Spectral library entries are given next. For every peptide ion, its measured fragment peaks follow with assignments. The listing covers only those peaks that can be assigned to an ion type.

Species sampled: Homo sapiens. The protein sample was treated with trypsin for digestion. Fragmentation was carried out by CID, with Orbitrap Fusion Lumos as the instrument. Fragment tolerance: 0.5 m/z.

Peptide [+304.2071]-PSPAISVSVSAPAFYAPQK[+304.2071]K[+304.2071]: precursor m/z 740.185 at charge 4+
451.3=3.0 "y_1"
489.3=3.0 "b_2"
554.9=22.1 "y_4++"
606.5=17.4 "b_10-H2O++ or y_11+++"
615.3=4.9 "b_10++"
641.9=42.3 "b_11-H2O++"
651.0=3.1 "b_11++"
770.4=5.7 "b_5"
808.5=2.8 "b_14++"
829.5=100.0 "y_9++ or a_6"
865.0=11.9 "y_10++"
890.0=3.0 "b_15++"
908.6=16.6 "y_11++"
925.5=7.6 "b_16++"
956.6=2.9 "b_7"
1001.6=4.1 "y_13++"
1025.6=3.3 "b_8-H2O"
1300.8=5.1 "b_11"
Estimated probability: 99%

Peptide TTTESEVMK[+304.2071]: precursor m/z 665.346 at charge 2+
415.2=2.1 "b_4-H2O"
433.2=3.7 "b_4"
451.4=67.8 "y_1"
452.4=3.3 "y_1 iso1"
502.2=2.3 "b_5-H2O"
520.4=2.5 "b_5"
564.3=11.9 "y_2-H2O or y_7++"
582.3=100.0 "y_2"
631.3=7.9 "b_6-H2O"
632.3=2.4 "b_6-H2O iso1"
649.3=10.3 "b_6"
656.5=17.4 "precursor-H2O++"
681.4=32.0 "y_3"
730.4=24.2 "b_7-H2O"
748.4=32.6 "b_7"
749.4=5.1 "b_7 iso1"
810.4=9.7 "y_4"
861.4=13.0 "b_8-H2O"
879.4=22.6 "b_8"
897.5=16.4 "y_5"
898.3=1.4 "y_5 iso1"
1026.6=3.3 "y_6"
Estimated probability: 99%